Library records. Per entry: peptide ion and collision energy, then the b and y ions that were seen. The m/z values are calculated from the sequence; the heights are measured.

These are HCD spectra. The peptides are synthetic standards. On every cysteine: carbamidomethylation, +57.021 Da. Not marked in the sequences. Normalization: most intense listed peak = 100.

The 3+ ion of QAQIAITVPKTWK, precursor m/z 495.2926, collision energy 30
147.113 7 y1+
200.103 13 b2+
328.162 4 b3+
330.197 25 y5++
333.192 7 y2+
379.732 4 y6++
430.255 9 y7++
434.240 11 y3+
441.246 2 b4+
486.797 13 y8++
512.283 4 b5+
522.316 21 y9++
562.335 4 y4+
578.858 8 y10++
625.367 3 b6+
659.388 100 y5+
758.456 16 y6+
859.504 39 y7+
972.588 8 y8+
1043.625 8 y9+

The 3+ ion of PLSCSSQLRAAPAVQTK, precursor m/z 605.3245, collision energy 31
147.113 3 y1+
211.144 16 b2+
248.160 13 y2+
298.176 4 b3+
376.219 4 y3+
475.287 2 y4+
586.298 4 b11++
635.367 3 y12++
643.377 7 y6+
670.343 9 b13++
678.883 9 y13++
719.877 3 b14++
758.899 13 y14++
783.906 1 b15++
802.415 100 y15++
858.957 33 y16++
1171.589 2 b11+

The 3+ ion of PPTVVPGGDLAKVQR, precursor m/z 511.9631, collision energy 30
195.113 4 b2+
296.160 4 b3+
301.193 21 y5++
357.735 39 y6++
395.229 14 b4+
402.246 3 y3+
415.248 3 y7++
443.759 2 y8++
472.270 5 y9++
494.297 33 b5+
520.796 100 y10++
530.341 1 y4+
570.330 23 y11++
601.378 23 y5+
619.864 7 y12++
648.372 2 b7+
670.388 11 y13++
705.393 2 b8+
714.462 7 y6+
718.915 12 y14++
820.420 26 b9+
886.510 2 y8+
933.504 4 b10+
943.532 5 y9+